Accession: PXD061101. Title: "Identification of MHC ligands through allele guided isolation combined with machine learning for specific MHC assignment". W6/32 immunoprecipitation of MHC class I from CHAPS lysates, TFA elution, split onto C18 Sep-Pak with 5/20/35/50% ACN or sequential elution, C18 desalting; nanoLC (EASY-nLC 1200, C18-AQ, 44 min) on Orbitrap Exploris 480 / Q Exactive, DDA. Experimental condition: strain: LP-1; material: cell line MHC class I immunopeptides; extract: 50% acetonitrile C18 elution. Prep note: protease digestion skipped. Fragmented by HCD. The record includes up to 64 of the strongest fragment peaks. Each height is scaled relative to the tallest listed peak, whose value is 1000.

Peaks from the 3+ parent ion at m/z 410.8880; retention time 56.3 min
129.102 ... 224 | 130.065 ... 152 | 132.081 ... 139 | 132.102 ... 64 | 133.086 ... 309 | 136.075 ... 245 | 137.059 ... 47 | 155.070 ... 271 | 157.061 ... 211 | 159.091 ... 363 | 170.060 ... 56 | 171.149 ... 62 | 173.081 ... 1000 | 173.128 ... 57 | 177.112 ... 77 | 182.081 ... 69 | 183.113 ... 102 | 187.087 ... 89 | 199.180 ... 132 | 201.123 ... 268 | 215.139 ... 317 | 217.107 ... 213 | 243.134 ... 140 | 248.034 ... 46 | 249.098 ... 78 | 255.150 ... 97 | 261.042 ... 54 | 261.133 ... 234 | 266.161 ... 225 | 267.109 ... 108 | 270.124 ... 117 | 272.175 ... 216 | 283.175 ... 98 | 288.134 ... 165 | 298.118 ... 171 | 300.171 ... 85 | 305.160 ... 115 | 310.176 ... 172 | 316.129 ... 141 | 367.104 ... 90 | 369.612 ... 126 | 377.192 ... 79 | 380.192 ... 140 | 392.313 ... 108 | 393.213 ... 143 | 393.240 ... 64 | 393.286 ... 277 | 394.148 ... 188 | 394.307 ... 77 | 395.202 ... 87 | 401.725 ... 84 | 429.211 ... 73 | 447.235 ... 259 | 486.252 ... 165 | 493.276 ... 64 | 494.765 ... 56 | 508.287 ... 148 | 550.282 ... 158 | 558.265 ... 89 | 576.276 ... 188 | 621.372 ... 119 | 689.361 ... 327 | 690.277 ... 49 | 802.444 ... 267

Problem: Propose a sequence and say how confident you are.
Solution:
- IEWLIEHKY | 99%

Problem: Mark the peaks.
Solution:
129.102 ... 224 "?" | 130.065 ... 152 "?" | 132.081 ... 139 "?" | 132.102 ... 64 "?" | 133.086 ... 309 "?" | 136.075 ... 245 "immonium Y" | 137.059 ... 47 "?" | 155.070 ... 271 "?" | 157.061 ... 211 "?" | 159.091 ... 363 "immonium W" | 170.060 ... 56 "?" | 171.149 ... 62 "?" | 173.081 ... 1000 "?" | 173.128 ... 57 "?" | 177.112 ... 77 "?" | 182.081 ... 69 "y1" | 183.113 ... 102 "?" | 187.087 ... 89 "?" | 199.180 ... 132 "?" | 201.123 ... 268 "?" | 215.139 ... 317 "a2" | 217.107 ... 213 "?" | 243.134 ... 140 "b2" | 248.034 ... 46 "?" | 249.098 ... 78 "?" | 255.150 ... 97 "?" | 261.042 ... 54 "?" | 261.133 ... 234 "?" | 266.161 ... 225 "?" | 267.109 ... 108 "?" | 270.124 ... 117 "?" | 272.175 ... 216 "?" | 283.175 ... 98 "?" | 288.134 ... 165 "?" | 298.118 ... 171 "?" | 300.171 ... 85 "?" | 305.160 ... 115 "?" | 310.176 ... 172 "y2" | 316.129 ... 141 "?" | 367.104 ... 90 "?" | 369.612 ... 126 "?" | 377.192 ... 79 "internal EHK-H2O" | 380.192 ... 140 "internal IEH" | 392.313 ... 108 "?" | 393.213 ... 143 "y6-NH3(2+)" | 393.240 ... 64 "?" | 393.286 ... 277 "?" | 394.148 ... 188 "?" | 394.307 ... 77 "?" | 395.202 ... 87 "internal EHK" | 401.725 ... 84 "y6(2+)" | 429.211 ... 73 "b3" | 447.235 ... 259 "y3" | 486.252 ... 165 "y7-NH3(2+)" | 493.276 ... 64 "internal LIEH" | 494.765 ... 56 "y7(2+)" | 508.287 ... 148 "internal IEHK" | 550.282 ... 158 "y8-H2O(2+)" | 558.265 ... 89 "y4-H2O" | 576.276 ... 188 "y4" | 621.372 ... 119 "?" | 689.361 ... 327 "y5" | 690.277 ... 49 "?" | 802.444 ... 267 "y6"